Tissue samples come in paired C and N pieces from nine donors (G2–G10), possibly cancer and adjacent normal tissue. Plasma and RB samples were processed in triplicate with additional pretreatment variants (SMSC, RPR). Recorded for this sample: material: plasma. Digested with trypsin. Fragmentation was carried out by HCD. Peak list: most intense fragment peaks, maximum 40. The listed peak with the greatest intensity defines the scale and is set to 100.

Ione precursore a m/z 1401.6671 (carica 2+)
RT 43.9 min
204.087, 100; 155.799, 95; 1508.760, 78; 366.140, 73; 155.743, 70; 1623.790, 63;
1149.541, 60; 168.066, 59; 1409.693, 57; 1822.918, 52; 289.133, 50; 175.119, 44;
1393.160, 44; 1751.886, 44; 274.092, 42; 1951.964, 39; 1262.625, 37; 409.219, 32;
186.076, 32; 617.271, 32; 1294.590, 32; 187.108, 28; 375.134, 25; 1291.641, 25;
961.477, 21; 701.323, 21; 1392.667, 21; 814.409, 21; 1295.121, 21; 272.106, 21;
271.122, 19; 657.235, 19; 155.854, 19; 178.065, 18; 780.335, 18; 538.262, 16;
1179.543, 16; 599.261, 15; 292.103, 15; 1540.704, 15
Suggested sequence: DVC[Carbamidomethyl]KNYAEAKDVFLGMFLYEYAR, 99%
Modified residues: carbamidomethylation on C3
Elemental formula: C128H188N30O37S2
Stretches of unproven order: D1-C3, K4-N5, G15-M16, Y21-A22
Assignments:
- 175.119: y(1)
- 187.108: a(2)
- 289.133: int. C[Carbamidomethyl]K
- 375.134: b(3)
- 409.219: y(3)
- 538.262: y(4)
- 599.261: b(5)-H2O
- 617.271: b(5)
- 701.323: y(5)
- 780.335: b(6)
- 814.409: y(6)
- 961.477: y(7)
- 1149.541: y(9)
- 1179.543: b(10)
- 1262.625: y(10)
- 1392.667: prec-H2O++
- 1393.160: prec-NH3++
- 1409.693: y(11)
- 1508.760: y(12)
- 1540.704: b(13)
- 1623.790: y(13)
- 1751.886: y(14)
- 1822.918: y(15)
- 1951.964: y(16)